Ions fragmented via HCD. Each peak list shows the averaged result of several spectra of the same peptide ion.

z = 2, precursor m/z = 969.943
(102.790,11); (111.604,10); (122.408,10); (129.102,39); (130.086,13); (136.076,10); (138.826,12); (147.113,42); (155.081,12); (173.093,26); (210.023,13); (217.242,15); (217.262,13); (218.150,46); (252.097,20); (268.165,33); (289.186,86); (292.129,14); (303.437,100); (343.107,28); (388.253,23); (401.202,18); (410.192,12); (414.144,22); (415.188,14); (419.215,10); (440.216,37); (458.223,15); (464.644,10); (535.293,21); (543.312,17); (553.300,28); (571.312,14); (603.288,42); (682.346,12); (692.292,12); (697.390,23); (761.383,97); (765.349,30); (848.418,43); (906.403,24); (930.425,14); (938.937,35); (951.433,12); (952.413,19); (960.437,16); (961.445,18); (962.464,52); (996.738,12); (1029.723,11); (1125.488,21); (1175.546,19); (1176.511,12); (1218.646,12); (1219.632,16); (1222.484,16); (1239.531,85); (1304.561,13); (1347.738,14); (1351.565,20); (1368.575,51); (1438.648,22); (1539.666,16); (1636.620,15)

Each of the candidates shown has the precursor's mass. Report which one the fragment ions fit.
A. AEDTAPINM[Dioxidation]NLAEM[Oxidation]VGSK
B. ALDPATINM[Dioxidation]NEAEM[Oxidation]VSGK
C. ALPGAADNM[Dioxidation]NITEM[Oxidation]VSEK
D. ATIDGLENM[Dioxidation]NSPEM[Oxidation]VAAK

Candidate D: ATIDGLENM[Dioxidation]NSPEM[Oxidation]VAAK. b and y ions matched in the spectrum: 1 for A, 1 for B, 2 for C and 15 for D.

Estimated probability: 0.99
Peak assignments: y1 +K 147.11 | y2 +A 218.15 | y3 +A 289.19 | y4 +V 388.25 | y5 +M[Oxidation] 535.29 | y7 +PE 761.38 | y8 +S 848.42 | y9 +N 962.46 | y10 +M[Dioxidation] 1125.49 | y11 +N 1239.53 | y12 +E 1368.58 | b2 +AT 173.09 | b4 +ID 401.20 | b5 +G 458.22 | b6 +L 571.31 | y1-18 129.10 | y1-17 130.09 | y7-64 697.39 | y11-64 1175.55 | y12-64 1304.56 | y12-17 1351.57 | b2-18 155.08 | b3-18 268.17 | b5-18 440.22 | b6-18 553.30 | b7-18 682.35 | a6 543.31 | internal DGLE 415.19